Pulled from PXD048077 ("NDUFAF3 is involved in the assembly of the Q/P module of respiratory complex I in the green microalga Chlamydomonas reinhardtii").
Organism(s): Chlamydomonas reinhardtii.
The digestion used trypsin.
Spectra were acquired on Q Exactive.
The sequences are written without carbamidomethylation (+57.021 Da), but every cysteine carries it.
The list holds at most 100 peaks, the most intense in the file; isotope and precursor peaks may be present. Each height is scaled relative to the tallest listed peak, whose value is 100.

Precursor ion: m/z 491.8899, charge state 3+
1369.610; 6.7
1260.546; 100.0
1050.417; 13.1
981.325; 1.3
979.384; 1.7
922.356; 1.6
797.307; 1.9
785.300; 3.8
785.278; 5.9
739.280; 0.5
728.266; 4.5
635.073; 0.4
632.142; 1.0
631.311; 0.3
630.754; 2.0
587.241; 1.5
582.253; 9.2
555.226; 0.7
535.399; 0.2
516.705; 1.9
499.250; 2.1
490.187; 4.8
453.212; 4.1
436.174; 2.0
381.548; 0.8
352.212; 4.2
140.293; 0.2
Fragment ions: 453.21 y3+, 728.27 y5+, 785.28 y6+, 922.36 y7+, 979.38 y8+, 490.19 y8++, 1050.42 y9+, 582.25 y10++, 1260.55 y11+, 436.17 y3-NH3+, 516.71 y9-H2O++
Leading candidate: NVPIAGHGDCYDR
Match probability: 99%
Formula: C61H92N20O21S; Calculated monoisotopic mass: 1472.6467 Da; Matched intensity: 84%; Backbone bonds with an ion: 8 of 12; Protein match: NADH dehydrogenase subunit 7 (CHLRE_09g405850v5, Q6V9A8); Protein positions: 321-333; Organism: Chlamydomonas reinhardtii; Observed mass: 1472.648 Da; Order not fixed by the main ion series: N1-V2, D9-C10, Y11-R13